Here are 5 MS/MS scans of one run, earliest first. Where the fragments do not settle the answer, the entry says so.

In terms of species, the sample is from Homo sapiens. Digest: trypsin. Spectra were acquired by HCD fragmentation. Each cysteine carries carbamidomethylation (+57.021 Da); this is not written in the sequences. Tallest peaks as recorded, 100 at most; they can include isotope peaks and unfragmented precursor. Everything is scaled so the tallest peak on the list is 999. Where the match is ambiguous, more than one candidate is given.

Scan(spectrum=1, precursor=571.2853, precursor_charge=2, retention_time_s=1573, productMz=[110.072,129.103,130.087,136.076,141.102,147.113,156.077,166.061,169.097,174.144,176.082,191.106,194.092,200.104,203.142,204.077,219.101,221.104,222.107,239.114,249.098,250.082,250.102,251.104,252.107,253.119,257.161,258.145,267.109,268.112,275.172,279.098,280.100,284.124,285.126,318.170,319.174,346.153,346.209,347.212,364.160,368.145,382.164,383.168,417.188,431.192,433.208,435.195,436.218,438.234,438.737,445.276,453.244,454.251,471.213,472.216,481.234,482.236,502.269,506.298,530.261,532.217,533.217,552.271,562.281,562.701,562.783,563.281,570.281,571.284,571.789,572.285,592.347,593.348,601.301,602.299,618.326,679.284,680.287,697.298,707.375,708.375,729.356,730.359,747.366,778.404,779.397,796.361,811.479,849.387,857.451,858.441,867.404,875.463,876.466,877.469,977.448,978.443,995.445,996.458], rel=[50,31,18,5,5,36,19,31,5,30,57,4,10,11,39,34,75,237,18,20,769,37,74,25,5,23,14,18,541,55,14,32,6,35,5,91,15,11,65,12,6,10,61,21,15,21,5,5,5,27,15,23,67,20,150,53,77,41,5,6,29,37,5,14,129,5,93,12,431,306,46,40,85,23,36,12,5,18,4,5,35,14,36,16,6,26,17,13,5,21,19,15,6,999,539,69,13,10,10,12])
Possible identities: {"EHPADFVAQK": "99%"}
Error: -0.3 ppm; Share of listed intensity explained: 72%; Protein: Zinc finger protein 576 (ZNF576, Q9H609); Location: 56-65; Order not fixed by the main ion series: E1-H2
Ion assignments:
imm H 110.072
y1-H2O 129.103
y1-NH3 130.087
int PA-CO 141.102
y1 147.113
int PA 169.097
int AQ 200.104
a2 239.114
b2-H2O 249.098
b2-H2O+i 250.102
b2-H2O+2i 251.104
b2-H2O+3i 252.107
y2-H2O 257.161
y2-NH3 258.145
b2 267.109
b2+i 268.112
y2 275.172
int PAD 284.124
int PAD+i 285.126
b3-H2O 346.153
y3 346.209
y3+i 347.212
b3 364.160
b4-H2O 417.188
int PADF 431.192
int ADFV 433.208
b4 435.195
y8^2 438.234
y8^2+i 438.737
y4 445.276
int PADFV 530.261
b5-H2O 532.217
b5-H2O+i 533.217
precursor-H2O^2 562.281
precursor-H2O^2+i 562.783
precursor-H2O^2+2i 563.281
precursor^2 571.284
precursor^2+i 571.789
precursor^2+2i 572.285
y5 592.347
y5+i 593.348
int PADFVA 601.301
int PADFVA+i 602.299
b6-H2O 679.284
b6-H2O+i 680.287
b6 697.298
y6 707.375
y6+i 708.375
y7 778.404
b7 796.361
b8-H2O 849.387
y8-H2O 857.451
y8-NH3 858.441
b8 867.404
y8 875.463
y8+i 876.466
y8+2i 877.469
b9-H2O 977.448
b9-H2O+i 978.443
b9 995.445

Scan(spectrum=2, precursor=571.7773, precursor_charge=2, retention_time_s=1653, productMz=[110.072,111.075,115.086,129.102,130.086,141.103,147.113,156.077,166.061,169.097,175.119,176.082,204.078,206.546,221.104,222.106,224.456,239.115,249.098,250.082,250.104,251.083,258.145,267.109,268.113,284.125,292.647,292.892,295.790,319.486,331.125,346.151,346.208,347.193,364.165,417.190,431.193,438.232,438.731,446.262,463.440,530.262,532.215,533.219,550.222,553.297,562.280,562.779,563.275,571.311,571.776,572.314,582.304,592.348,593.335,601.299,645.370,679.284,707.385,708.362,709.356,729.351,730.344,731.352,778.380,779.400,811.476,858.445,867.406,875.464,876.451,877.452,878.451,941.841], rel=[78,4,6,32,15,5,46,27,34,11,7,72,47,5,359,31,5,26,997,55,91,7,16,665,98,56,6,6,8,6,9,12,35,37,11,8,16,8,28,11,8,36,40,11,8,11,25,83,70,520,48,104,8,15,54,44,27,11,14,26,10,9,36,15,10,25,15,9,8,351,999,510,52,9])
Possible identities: {"EHPADFVAQ[+0.9840]K": "99%"}
Error: -0.3 ppm; Share of listed intensity explained: 67%; Protein: Zinc finger protein 576 (ZNF576, Q9H609); Location: 56-65; Order not fixed by the main ion series: E1-H2
Ion assignments:
imm H 110.072
imm H+i 111.075
y1-H2O 129.102
y1-NH3 130.086
int PA-CO 141.103
y1 147.113
int PA 169.097
a2 239.115
b2-H2O 249.098
b2-H2O+i 250.104
y2-H2O 258.145
b2 267.109
b2+i 268.113
int PAD 284.125
b3-H2O 346.151
y3 347.193
b3 364.165
b4-H2O 417.190
int PADF 431.193
y8^2 438.731
y4 446.262
int PADFV 530.262
b5-H2O 532.215
b5-H2O+i 533.219
b5 550.222
precursor-H2O^2 562.779
y5 593.335
int PADFVA 601.299
b6-H2O 679.284
y6 708.362
y7 779.400
y8-H2O 858.445
b8 867.406
y8 876.451
y8+i 877.452
y8+2i 878.451

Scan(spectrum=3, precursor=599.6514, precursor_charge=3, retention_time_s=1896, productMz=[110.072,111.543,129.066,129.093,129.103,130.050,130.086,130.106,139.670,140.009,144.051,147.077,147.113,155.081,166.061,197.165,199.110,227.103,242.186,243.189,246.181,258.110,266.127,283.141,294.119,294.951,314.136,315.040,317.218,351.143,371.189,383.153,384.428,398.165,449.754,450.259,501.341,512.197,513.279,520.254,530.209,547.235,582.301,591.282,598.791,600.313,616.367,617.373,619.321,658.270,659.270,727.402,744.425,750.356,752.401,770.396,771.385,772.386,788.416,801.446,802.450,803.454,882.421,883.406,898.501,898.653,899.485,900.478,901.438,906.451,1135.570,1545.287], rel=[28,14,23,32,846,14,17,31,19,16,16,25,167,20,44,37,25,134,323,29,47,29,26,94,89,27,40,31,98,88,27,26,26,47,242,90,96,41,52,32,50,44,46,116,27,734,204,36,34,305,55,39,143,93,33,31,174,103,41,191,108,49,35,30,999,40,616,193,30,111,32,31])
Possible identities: {"LKPESSQ[+0.9840]QPGQDALAVK": "55%", "LKPESSQQ[+0.9840]PGQDALAVK": "40%"}
Protein: E3 SUMO-protein ligase ZBED1 (ZBED1, O96006); Location: 97-113
Ion assignments, taking the likeliest candidate:
y1-H2O 129.103
y1-NH3 130.086
y1-H2O+i 130.106
y1 147.113
int PG 155.081
int PE-CO 199.110
int PE 227.103
b2 242.186
b2+i 243.189
y2 246.181
int Q[+0.9840]Q 258.110
int QPG 283.141
int PES 314.136
y3 317.218
int DALA 371.189
int PGQD 398.165
y9^2 449.754
y9^2+i 450.259
y5 501.341
int PESSQ[+0.9840] 530.209
y6 616.367
y6+i 617.373
int PESSQ[+0.9840]Q 658.270
int PESSQ[+0.9840]Q+i 659.270
y7-NH3 727.402
y7 744.425
b7 771.385
b7+i 772.386
y8 801.446
y8+i 802.450
y8+2i 803.454
b8-NH3 882.421
y9 898.501

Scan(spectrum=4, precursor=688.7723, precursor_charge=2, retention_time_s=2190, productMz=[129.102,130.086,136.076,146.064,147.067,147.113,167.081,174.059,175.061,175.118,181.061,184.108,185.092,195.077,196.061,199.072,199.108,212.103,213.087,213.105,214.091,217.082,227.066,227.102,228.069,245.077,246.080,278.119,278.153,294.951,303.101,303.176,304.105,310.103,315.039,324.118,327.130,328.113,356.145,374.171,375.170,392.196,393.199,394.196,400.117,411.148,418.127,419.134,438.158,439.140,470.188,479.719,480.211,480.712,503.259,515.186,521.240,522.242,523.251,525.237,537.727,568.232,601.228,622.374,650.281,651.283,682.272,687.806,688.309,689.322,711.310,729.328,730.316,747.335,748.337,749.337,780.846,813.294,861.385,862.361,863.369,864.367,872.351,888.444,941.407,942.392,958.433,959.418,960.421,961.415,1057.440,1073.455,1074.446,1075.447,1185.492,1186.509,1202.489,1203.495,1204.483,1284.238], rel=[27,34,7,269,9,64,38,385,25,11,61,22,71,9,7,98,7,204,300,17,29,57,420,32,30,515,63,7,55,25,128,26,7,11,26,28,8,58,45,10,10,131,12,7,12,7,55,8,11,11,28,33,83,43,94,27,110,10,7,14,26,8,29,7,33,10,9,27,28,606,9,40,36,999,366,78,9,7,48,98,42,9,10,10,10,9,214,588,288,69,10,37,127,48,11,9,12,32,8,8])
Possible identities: {"[+43.0058]-MEDPNPEENMK": "90%"}
Error: -6.1 ppm; Share of listed intensity explained: 31%; Protein: Zinc finger protein 576 (ZNF576, Q9H609); Location: 1-11; Order not fixed by the main ion series: none
Ion assignments:
y1-H2O 129.102
y1-NH3 130.086
y1 147.113
y2 278.153
int DPN 327.130
int PEE 356.145
y6^2 374.171
y3-NH3 375.170
y3 392.196
y3+i 393.199
int NPEE 470.188
y8^2 479.719
y4 521.240
y4+i 522.242
int PEENM 601.228
y5 650.281
y5+i 651.283
y6-H2O 729.328
y6 747.335
y6+i 748.337
y6+2i 749.337
y7 861.385
y8-NH3 941.407
y8 958.433
y9 1073.455
y10 1202.489

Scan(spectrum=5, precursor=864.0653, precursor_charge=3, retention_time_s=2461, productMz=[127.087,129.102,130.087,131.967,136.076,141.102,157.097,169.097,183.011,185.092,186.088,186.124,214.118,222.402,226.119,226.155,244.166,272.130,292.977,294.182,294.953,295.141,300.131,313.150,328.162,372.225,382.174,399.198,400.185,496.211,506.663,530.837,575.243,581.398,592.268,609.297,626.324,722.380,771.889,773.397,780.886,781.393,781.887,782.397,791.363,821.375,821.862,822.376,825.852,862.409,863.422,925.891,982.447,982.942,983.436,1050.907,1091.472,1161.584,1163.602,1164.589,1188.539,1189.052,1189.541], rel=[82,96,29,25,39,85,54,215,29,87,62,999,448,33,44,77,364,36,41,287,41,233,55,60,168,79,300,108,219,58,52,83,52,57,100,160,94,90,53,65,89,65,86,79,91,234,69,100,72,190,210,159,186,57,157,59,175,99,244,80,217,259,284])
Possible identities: {"NVNANLLAEAGTSQDGGDAGTSHDFK isolated at M+1": "90%"}
Share of listed intensity explained: 45%; Protein: Zinc finger and BTB domain-containing protein 10 (ZBTB10, Q96DT7); Location: 635-660; Order not fixed by the main ion series: N1-V2, N5-L6, A8-E9, A10-D15, G16-D18, G20-D24, F25-K26
Ion assignments:
y1-H2O 129.102
y1-NH3 130.087
int NA 186.088
a2 186.124
b2 214.118
y2 294.182
int NAN 300.131
b3 328.162
b4-NH3 382.174
b4 399.198
b5-NH3 496.211
b6-NH3 609.297
b6 626.324
b7-NH3 722.380
y7 791.363
y17^2 825.852
y8 862.409
y19^2 925.891
y11 1091.472
y24^2 1188.539